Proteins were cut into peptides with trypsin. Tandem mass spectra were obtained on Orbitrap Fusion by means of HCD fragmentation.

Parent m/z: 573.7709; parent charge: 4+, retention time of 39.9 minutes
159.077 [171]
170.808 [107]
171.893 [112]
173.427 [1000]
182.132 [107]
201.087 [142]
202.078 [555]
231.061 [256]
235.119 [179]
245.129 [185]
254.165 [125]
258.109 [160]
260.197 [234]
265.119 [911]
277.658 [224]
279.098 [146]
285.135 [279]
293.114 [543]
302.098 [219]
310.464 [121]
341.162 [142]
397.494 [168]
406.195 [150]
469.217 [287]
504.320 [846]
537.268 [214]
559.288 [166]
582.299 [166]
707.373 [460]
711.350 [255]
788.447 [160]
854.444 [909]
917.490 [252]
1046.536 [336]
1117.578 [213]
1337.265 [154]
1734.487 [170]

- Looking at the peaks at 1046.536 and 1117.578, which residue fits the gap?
  The spacing of 71.042 matches alanine (A), whose residue mass is 71.037.

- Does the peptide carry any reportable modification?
  Nope.

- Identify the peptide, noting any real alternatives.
  * SPHFIEYDDAAEEFHPFIK: 99%

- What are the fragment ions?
  - 258.109: int. DAA
- 260.197: y2
- 302.098: int. DDA
- 406.195: int. IEY
- 469.217: b4
- 504.320: y4
- 559.288: y9^2
- 582.299: b5
- 711.350: b6
- 788.447: y6
- 917.490: y7
- 1046.536: y8
- 1117.578: y9

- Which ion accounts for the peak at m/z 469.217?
  m/z 469.217 is b4: the first 4 residues (SPHF), charge 1+.

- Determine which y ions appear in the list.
  y2, y4, y6, y7, y8 and y9.